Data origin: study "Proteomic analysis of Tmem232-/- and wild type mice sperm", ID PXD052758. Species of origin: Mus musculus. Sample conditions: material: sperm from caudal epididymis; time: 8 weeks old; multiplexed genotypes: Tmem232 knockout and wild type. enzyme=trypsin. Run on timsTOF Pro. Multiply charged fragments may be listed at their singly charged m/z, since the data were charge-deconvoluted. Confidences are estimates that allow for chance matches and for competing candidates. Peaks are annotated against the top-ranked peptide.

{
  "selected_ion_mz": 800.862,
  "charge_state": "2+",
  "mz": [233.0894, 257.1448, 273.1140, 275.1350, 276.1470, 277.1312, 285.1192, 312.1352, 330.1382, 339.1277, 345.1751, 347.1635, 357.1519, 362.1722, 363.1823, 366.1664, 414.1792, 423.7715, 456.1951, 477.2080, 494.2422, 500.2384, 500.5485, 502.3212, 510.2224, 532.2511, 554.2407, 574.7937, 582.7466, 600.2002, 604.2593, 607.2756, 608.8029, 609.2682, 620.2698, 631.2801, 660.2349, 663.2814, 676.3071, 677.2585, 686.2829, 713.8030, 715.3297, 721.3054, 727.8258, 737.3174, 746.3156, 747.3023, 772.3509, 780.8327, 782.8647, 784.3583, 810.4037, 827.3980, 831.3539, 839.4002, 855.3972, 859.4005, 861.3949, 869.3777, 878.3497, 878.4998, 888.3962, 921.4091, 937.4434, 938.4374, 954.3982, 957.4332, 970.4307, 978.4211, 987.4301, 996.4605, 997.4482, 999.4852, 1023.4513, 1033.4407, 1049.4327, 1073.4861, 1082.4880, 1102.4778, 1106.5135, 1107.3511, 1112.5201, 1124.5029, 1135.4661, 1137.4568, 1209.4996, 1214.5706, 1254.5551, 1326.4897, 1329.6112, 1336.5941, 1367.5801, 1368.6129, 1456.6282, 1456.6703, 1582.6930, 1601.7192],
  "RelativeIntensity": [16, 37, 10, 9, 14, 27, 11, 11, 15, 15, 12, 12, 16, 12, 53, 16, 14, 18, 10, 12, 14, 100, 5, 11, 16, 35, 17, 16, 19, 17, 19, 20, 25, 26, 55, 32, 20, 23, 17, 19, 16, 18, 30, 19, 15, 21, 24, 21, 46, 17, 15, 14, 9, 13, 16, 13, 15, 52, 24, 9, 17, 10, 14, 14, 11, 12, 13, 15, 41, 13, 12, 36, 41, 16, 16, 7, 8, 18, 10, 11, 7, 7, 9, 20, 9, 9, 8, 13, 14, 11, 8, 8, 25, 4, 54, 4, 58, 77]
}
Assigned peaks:
363.18,y3
500.24,y4
631.28,y5
746.32,y6
859.40,y7
996.46,y8
1124.50,y9
1456.67,y13
772.35,y14 2+
273.11,b4
330.14,b5
477.21,b6
855.40,b9
970.43,b10
663.28,b13 2+
345.18,y3-H2O
978.42,y8-H2O
1106.51,y9-H2O
554.24,y9-NH3 2+
1254.56,y10-NH3
1367.58,y12-H2O
1368.61,y12-NH3
312.14,b5-H2O
Interpretation: GSAGGFQHLDMHSEK
Probability: 0.99
Not ruled out: -
Modified residues: none
Chemical formula: C67H101N21O23S
Theoretical neutral mass: 1599.7100 Da
Intensity explained: 30%
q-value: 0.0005
Source protein: Cystathionine beta-synthase (Cbs, Q91WT9)
Order taken from the database: A3-G4, E14-K15